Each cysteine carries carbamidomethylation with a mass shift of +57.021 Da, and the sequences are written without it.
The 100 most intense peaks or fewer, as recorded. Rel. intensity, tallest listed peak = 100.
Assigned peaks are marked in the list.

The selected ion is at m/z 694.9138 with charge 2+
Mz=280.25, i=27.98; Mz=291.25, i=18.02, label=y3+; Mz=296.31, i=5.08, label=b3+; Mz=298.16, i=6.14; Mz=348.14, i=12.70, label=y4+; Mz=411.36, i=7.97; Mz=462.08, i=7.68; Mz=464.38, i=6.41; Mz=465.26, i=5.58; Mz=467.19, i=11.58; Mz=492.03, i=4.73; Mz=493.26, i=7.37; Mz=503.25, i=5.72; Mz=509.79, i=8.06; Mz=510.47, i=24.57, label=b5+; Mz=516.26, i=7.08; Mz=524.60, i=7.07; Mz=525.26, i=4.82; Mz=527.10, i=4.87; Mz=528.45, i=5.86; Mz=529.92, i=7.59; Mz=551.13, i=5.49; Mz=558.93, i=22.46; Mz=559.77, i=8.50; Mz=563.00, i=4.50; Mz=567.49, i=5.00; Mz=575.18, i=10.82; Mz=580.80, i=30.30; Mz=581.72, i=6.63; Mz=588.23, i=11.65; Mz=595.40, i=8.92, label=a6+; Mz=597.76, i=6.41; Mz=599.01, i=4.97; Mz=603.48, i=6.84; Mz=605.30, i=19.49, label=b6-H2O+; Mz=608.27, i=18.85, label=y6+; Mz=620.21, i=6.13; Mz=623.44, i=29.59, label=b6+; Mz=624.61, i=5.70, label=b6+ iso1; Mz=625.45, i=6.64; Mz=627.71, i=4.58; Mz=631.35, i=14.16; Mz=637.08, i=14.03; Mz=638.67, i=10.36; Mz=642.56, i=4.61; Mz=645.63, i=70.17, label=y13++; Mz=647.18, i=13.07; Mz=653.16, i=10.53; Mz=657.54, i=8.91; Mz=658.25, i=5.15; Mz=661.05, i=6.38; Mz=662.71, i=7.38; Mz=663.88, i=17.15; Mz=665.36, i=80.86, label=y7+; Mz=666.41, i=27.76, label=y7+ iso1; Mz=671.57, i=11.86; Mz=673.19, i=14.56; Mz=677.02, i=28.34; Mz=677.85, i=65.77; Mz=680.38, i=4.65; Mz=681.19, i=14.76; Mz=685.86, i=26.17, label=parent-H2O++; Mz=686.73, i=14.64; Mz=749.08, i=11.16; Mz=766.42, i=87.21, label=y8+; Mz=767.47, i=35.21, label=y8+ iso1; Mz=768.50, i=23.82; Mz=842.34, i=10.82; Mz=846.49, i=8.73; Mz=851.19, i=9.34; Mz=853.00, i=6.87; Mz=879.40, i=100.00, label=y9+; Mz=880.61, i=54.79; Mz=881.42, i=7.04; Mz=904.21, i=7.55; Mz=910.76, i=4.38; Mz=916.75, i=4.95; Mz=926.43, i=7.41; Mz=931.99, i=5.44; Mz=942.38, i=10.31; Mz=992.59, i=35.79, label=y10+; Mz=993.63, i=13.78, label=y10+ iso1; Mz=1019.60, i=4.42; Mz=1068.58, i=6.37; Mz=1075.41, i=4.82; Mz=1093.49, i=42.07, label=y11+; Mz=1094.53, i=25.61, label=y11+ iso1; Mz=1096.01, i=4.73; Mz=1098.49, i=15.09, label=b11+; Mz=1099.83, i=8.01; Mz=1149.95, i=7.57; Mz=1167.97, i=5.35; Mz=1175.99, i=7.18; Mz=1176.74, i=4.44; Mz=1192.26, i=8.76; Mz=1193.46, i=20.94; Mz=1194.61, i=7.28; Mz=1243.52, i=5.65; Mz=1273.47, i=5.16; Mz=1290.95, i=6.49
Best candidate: VPVTILTGFLGSGK [firm]
Modified residues: none
Elemental formula: C65H109N15O18
Explained intensity: 46%
Bonds covered: 9 of 13
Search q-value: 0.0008
Species: Trypanosoma brucei

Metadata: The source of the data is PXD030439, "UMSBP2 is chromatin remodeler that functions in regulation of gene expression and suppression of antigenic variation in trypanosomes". Source species: Trypanosoma brucei. Sample details: material: cell lysate; treatment: affinity pull-down with TbUMSBP2 bait; extract: high-salt eluate, SDS-PAGE gel band, tryptic digest. The protease used was trypsin. Instrument used: LTQ Orbitrap. Fragmentation used: CID. MS2 resolution: low (0.5 m/z tolerance).